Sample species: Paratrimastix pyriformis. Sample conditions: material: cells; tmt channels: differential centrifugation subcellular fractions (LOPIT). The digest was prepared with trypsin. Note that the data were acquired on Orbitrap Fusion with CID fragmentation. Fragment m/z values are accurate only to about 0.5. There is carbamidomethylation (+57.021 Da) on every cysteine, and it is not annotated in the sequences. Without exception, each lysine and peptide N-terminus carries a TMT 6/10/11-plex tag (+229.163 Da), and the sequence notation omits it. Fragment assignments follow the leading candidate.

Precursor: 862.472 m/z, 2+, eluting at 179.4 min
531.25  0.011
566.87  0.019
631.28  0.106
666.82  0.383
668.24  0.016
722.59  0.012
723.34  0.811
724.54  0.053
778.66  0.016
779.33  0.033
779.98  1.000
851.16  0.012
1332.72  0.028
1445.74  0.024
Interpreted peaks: b9++ at 631.28 | b10 +A at 1332.72 | b11 +I at 1445.74
What it could be:
  ILSPYEEAEAIIF, 60%
  another sequence or form, 40%